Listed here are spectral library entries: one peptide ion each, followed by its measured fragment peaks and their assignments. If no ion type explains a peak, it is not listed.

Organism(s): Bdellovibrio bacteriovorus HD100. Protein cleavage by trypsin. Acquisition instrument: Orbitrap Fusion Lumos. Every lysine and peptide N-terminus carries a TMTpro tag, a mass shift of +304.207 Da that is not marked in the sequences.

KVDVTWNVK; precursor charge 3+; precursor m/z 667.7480
305.2143 <208> cleaved tag;
369.2614 <183> b_1^2+;
418.7966 <85> b_2^2+;
451.3199 <881> y_1;
476.3093 <1000> b_3^2+;
525.8437 <237> b_4^2+;
550.3889 <355> y_2;
567.3619 <154> b_5-H2O^2+;
576.3675 <532> b_5^2+;
662.0751 <138> parent-NH3^3+;
664.4313 <501> y_3;
726.4282 <366> b_7^2+;
726.9287 <404> b_7^2+ 13C;
737.5177 <101> b_1;
775.9651 <78> b_8^2+;
850.5082 <272> y_4;
1033.6064 <31> y_6-NH3;
1050.6255 <161> y_6;
1051.6263 <197> y_6 13C;
1151.7319 <59> b_5;
1165.6564 <98> y_7;
1264.7251 <77> y_8;
1265.7228 <105> y_8 13C;
1337.7990 <43> b_6;
1451.8409 <63> b_7;
1452.8557 <90> b_7 13C
Assignment confidence: 0.99

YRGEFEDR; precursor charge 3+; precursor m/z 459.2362
175.1187 <1000> y_1;
273.1192 <110> y_2-NH3;
290.1456 <687> y_2;
305.2139 <124> cleaved tag;
312.6919 <130> b_2^2+;
405.7243 <212> b_4^2+;
419.1881 <208> y_3;
468.2780 <122> b_1;
479.2580 <123> b_5^2+;
543.7794 <193> b_6^2+;
566.2558 <385> y_4;
601.2929 <313> b_7^2+;
734.3094 <74> y_6-H2O;
735.2966 <49> y_6-NH3;
752.3198 <572> y_6;
793.4178 <109> b_4-NH3;
891.3931 <241> y_7-NH3
Assignment confidence: 0.99

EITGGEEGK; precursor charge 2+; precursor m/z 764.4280
305.2140 <228> cleaved tag;
406.2617 <182> a_1;
434.2566 <1000> b_1;
451.3192 <171> y_1;
508.3407 <519> y_2;
519.3458 <126> a_2;
547.3404 <568> b_2;
619.3741 <53> y_3-H2O;
620.3909 <42> a_3;
630.3779 <44> b_3-H2O;
637.3832 <318> y_3;
648.3884 <339> b_3;
705.4091 <175> b_4;
755.4255 <187> parent-H2O^2+;
762.4322 <155> b_5;
766.4255 <111> y_4;
823.4475 <193> y_5;
863.4814 <85> a_6;
880.4677 <513> y_6;
891.4724 <379> b_6;
963.5055 <43> y_7-H2O;
981.5159 <692> y_7;
992.5188 <43> a_7;
1020.5150 <393> b_7;
1076.5820 <32> y_8-H2O;
1077.5344 <160> b_8;
1094.5972 <412> y_8
Assignment confidence: 0.99

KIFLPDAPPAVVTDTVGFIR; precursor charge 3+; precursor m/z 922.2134
213.0867 <95> int(PD);
305.2143 <306> cleaved tag;
369.2621 <217> b_1^2+;
425.8036 <194> b_2^2+;
464.2888 <91> int(PPAVV);
499.3385 <875> b_3^2+;
555.8798 <1000> b_4^2+;
661.9219 <954> b_6^2+;
686.3875 <582> y_13^2+;
692.4078 <321> y_6;
697.4409 <725> b_7^2+;
745.9639 <150> b_8^2+;
830.0062 <116> b_10^2+;
908.4881 <245> y_8;
997.6759 <221> b_3;
1007.5515 <333> y_9;
1106.6139 <241> y_10;
1110.7627 <160> b_4;
1274.7078 <559> y_12;
1322.8386 <115> b_6;
1371.7616 <537> y_13;
1393.8915 <149> b_7;
1442.7999 <467> y_14;
1654.8735 <395> y_16;
1655.8846 <564> y_16 13C
Assignment confidence: 0.99

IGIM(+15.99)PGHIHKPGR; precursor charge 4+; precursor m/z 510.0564
223.1547 <59> int(HI-CO);
251.1500 <40> int(HI);
292.1401 <58> int(PGH);
305.2145 <115> cleaved tag;
312.1661 <58> y_3-NH3;
329.1925 <322> y_3;
381.2512 <133> y_4^2+;
383.5699 <53> y_7^3+;
390.3035 <81> a_1;
418.2977 <177> b_1;
434.9268 <158> y_9^3+;
449.7804 <408> y_5^2+;
475.3190 <920> b_2;
494.0544 <215> parent-CH4SO^4+;
494.3063 <119> parent-CH4SO^4+ 13C;
506.3216 <234> y_6^2+;
560.4098 <177> a_3;
574.8494 <197> y_7^2+;
588.4030 <860> b_3;
603.3610 <259> y_8^2+;
651.8878 <1000> y_9^2+;
671.4388 <124> b_4-CH4SO;
693.4099 <115> y_10-CH4SO^2+;
725.4044 <55> y_10^2+;
735.4360 <190> b_4;
761.4963 <87> y_4;
898.5563 <146> y_5
Assignment confidence: 0.99

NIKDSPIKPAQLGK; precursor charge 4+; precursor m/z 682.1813
297.1549 <126> int(PAQ);
305.2144 <348> cleaved tag;
419.2577 <130> b_1;
451.3202 <273> y_1;
508.3420 <504> y_2;
532.3436 <106> b_2;
540.3383 <449> b_4^2+;
583.8550 <248> b_5^2+;
603.7162 <332> b_8^3+;
604.0529 <454> b_8^3+ 13C;
621.4285 <370> y_3;
675.4391 <274> y_7^2+;
702.4336 <229> b_11^3+;
731.4764 <90> y_4-H2O;
732.4633 <95> y_4-NH3;
749.4818 <157> y_4;
905.0671 <96> b_8^2+;
905.5746 <158> b_8^2+ 13C;
917.5734 <1000> y_6;
1079.6653 <82> b_4
Assignment confidence: 0.99